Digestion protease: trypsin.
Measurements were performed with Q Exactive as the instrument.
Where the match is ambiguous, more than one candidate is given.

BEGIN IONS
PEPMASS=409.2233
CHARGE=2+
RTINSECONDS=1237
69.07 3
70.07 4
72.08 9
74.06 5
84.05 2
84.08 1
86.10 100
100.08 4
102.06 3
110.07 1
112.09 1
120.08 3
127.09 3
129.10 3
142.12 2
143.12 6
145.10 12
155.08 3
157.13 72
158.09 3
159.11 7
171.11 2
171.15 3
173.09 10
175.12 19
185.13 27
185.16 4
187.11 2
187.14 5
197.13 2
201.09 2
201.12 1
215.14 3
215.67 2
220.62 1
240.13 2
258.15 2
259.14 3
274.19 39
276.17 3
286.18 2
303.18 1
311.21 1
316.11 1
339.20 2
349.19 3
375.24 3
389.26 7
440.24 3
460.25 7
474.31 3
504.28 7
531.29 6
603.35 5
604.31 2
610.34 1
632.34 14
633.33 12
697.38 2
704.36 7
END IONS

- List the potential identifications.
  IAEDITR (near certain)

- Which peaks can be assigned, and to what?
  m/z 74.06: Imm-T
m/z 84.05: Imm-E-H2O
m/z 86.10: Imm-L/I
m/z 102.06: Imm-E
m/z 112.09: Imm-R-NH3
m/z 157.13: a2+
m/z 158.09: y1-NH3+
m/z 173.09: internal AE-CO
m/z 175.12: y1+
m/z 185.13: b2+
m/z 187.14: internal IT-CO
m/z 197.13: internal IT-H2O
m/z 201.09: internal AE
m/z 215.14: internal IT
m/z 259.14: y2-NH3+
m/z 276.17: y2+
m/z 286.18: a3+
m/z 316.11: internal AED
m/z 389.26: y3+
m/z 504.28: y4+
m/z 633.33: y5+
m/z 704.36: y6+

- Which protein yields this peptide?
  Cysteine synthase (cysK, Q0RKG4), residues 3 to 9.